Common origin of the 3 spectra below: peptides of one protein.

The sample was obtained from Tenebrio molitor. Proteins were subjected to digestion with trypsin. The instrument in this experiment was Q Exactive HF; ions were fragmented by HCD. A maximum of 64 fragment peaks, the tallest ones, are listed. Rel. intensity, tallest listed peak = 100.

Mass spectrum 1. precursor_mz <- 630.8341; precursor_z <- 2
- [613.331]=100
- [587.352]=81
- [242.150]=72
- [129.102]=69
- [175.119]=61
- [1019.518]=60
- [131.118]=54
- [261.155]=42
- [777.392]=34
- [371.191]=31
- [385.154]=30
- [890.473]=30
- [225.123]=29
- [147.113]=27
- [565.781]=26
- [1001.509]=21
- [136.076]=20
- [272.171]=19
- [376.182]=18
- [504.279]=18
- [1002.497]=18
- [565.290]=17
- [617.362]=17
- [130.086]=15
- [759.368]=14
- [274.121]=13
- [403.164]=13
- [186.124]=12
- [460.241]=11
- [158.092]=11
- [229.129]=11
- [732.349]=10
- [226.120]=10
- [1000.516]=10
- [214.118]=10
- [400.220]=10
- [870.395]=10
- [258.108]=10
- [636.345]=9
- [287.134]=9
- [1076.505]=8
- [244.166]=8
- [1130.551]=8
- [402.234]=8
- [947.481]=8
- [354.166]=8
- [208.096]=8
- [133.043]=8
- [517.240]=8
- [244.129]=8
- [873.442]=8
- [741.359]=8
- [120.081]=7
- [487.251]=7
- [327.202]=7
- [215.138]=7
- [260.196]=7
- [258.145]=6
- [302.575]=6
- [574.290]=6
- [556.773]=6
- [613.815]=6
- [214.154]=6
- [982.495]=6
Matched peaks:
m/z 242.15: b2
m/z 129.10: y1-H2O
m/z 1019.52: y8
m/z 261.16: y2
m/z 777.39: y6
m/z 371.19: b3
m/z 385.15: int ELC(cam)-H2O
m/z 890.47: y7
m/z 225.12: b2-NH3
m/z 147.11: y1
m/z 565.78: y9-NH3 2+
m/z 1001.51: y8-H2O
m/z 376.18: y3
m/z 504.28: y4
m/z 1002.50: y8-NH3
m/z 565.29: y9-H2O 2+
m/z 617.36: y5
m/z 130.09: y1-NH3
m/z 274.12: int LC(cam)
m/z 403.16: int ELC(cam)
m/z 1000.52: b8
m/z 258.11: int QE
m/z 1130.55: y9-NH3
m/z 354.17: b3-NH3
m/z 133.04: imm C(cam)
m/z 517.24: int C(cam)LKD
m/z 244.13: y2-NH3
m/z 873.44: y7-NH3
m/z 487.25: y4-NH3
m/z 574.29: y9 2+
m/z 214.15: a2
m/z 982.50: b8-H2O
Proposed peptide: LQELC(cam)LKDNK
Chance of being right: 0.99
Lower-ranked matches: -

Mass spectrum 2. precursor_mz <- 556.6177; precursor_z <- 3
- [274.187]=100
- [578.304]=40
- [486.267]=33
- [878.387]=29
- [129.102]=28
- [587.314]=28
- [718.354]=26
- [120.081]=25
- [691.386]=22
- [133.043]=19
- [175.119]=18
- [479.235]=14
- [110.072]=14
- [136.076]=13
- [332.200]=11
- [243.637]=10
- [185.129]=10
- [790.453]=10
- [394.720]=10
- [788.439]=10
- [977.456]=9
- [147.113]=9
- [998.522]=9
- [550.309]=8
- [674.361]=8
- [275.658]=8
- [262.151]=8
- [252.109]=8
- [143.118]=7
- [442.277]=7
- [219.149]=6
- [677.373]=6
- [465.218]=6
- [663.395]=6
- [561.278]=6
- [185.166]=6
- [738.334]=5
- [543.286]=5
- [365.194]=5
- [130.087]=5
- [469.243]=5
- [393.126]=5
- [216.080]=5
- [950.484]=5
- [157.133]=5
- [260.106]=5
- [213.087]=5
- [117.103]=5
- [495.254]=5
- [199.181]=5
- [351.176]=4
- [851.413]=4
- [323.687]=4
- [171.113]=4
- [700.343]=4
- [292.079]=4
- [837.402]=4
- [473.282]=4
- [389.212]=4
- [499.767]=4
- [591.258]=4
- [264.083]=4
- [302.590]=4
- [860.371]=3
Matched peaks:
m/z 274.19: y2
m/z 578.30: b5
m/z 486.27: y4
m/z 878.39: y7
m/z 587.31: y5
m/z 718.35: y6
m/z 691.39: b6
m/z 133.04: imm C(cam)
m/z 175.12: y1
m/z 479.24: b4
m/z 110.07: imm H
m/z 243.64: y4 2+
m/z 790.45: b7
m/z 977.46: y8
m/z 550.31: a5
m/z 674.36: b6-NH3
m/z 252.11: int NH
m/z 465.22: int NHNV
m/z 663.40: a6
m/z 561.28: b5-NH3
m/z 365.19: b3
m/z 469.24: y4-NH3
m/z 393.13: int C(cam)MT
m/z 950.48: b8
m/z 260.11: int VC(cam)
m/z 213.09: int PD
m/z 351.18: int HNV
m/z 700.34: y6-H2O
m/z 292.08: int C(cam)M
m/z 389.21: y3
m/z 264.08: int C(cam)M-CO
m/z 860.37: y7-H2O
Proposed peptide: LNHNVIVC(cam)MTPDVR
Chance of being right: 0.99
Lower-ranked matches: -

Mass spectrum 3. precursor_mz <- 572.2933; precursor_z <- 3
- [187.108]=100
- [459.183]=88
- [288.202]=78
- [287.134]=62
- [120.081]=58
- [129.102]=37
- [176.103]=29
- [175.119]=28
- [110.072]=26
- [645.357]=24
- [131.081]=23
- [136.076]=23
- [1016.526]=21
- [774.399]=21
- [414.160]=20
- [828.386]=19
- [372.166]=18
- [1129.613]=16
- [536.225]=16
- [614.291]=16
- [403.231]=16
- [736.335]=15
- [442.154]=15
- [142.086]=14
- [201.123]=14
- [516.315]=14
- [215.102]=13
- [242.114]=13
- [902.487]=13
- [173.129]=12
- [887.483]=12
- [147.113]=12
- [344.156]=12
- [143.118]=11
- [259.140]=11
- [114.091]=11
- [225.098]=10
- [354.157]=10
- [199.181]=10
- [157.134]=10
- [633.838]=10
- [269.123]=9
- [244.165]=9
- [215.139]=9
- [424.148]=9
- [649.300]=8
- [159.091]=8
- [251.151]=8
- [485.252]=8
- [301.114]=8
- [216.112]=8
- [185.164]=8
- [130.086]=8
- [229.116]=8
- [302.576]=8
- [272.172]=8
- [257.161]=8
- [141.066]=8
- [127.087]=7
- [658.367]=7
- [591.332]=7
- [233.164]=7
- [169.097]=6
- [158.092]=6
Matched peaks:
m/z 187.11: a2
m/z 288.20: y2
m/z 120.08: imm F
m/z 175.12: y1
m/z 110.07: imm H
m/z 645.36: y5
m/z 1016.53: y8
m/z 774.40: y6
m/z 828.39: b7
m/z 372.17: int FSH
m/z 1129.61: y9
m/z 403.23: y3
m/z 516.32: y4
m/z 215.10: b2
m/z 887.48: y7
m/z 344.16: b3-H2O
m/z 225.10: int SH
m/z 354.16: int FSH-H2O
m/z 633.84: y10 2+
m/z 251.15: int HL
m/z 485.25: int FSHL
m/z 158.09: y1-NH3
Proposed peptide: DVFSHLEIEELDLR
Chance of being right: 0.99
Lower-ranked matches: -

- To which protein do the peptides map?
  Uncharacterized protein (GEV33_013483, A0A8J6H768).

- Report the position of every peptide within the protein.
  DVFSHLEIEELDLR (290-303), LQELCLKDNK (321-330), LNHNVIVCMTPDVR (423-436).

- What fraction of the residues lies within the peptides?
  Coverage by residue: 38 of 581 (7%).